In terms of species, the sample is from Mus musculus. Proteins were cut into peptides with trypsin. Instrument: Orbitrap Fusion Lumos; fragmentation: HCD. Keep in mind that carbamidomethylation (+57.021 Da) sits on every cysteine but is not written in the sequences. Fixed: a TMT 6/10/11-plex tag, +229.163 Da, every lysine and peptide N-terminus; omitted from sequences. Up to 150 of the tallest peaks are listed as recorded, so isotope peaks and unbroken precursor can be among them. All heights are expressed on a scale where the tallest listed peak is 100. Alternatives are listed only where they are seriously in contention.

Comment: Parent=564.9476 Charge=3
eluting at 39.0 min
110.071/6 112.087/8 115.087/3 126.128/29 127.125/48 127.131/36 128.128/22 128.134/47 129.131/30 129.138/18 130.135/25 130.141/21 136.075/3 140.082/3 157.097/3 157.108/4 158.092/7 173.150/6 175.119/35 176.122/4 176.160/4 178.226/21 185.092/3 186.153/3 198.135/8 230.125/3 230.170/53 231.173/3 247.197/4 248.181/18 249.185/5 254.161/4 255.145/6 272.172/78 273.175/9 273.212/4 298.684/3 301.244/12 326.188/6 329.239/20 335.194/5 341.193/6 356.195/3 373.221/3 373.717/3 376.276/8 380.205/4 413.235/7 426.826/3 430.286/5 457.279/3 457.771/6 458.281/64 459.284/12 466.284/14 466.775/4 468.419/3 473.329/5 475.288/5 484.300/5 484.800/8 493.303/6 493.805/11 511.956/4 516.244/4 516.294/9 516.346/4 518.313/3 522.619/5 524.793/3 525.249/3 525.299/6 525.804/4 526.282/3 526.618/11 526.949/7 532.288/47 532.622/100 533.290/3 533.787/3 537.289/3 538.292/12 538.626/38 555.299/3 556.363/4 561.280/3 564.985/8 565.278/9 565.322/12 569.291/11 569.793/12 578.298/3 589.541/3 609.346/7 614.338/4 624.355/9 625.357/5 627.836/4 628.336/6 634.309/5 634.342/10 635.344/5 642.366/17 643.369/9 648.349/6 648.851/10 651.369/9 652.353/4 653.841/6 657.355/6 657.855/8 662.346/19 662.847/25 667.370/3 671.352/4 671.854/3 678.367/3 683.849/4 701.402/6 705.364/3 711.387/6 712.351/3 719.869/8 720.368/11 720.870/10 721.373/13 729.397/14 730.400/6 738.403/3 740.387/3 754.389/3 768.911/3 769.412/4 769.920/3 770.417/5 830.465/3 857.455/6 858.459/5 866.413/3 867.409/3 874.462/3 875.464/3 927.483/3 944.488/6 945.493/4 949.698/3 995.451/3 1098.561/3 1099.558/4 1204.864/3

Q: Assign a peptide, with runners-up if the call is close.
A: VEPSSQSPGRS(ph)PR
Confidence: 0.99

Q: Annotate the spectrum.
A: 112.087 Imm-R-NH3, 126.128 tag reporter, 127.125 tag reporter, 127.131 tag reporter, 128.128 tag reporter, 128.134 tag reporter, 129.131 tag reporter, 129.138 tag reporter, 130.135 tag reporter, 130.141 tag reporter, 157.108 y1-H2O+, 158.092 y1-NH3+, 175.119 y1+, 176.122 y1+ isotope, 230.170 tag ion, 231.173 tag ion isotope, 254.161 y2-H2O+, 255.145 y2-NH3+, 272.172 y2+, 273.175 y2+ isotope, 301.244 a1+, 326.188 y6-H3PO4++, 329.239 b1+, 341.193 y3-H3PO4+, 430.286 a2+, 458.281 b2+, 459.284 b2+ isotope, 532.288 p-H3PO4+++, 569.291 y11-H3PO4++, 569.793 y11-H3PO4++ isotope, 624.355 b4-H2O+, 625.357 b4-H2O+ isotope, 627.836 b10++, 628.336 b10++ isotope, 642.366 b4+, 643.369 b4+ isotope, 651.369 y6-H3PO4+, 662.346 b11-H3PO4++, 662.847 b11-H3PO4++ isotope, 701.402 a5+, 711.387 b5-H2O+, 729.397 b5+, 730.400 b5+ isotope, 738.403 y7-H3PO4+, 857.455 b6+, 858.459 b6+ isotope, 944.488 b7+, 945.493 b7+ isotope, 1098.561 b9+

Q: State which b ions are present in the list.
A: b1, b2, b4, b5, b6, b7, b9 and b10.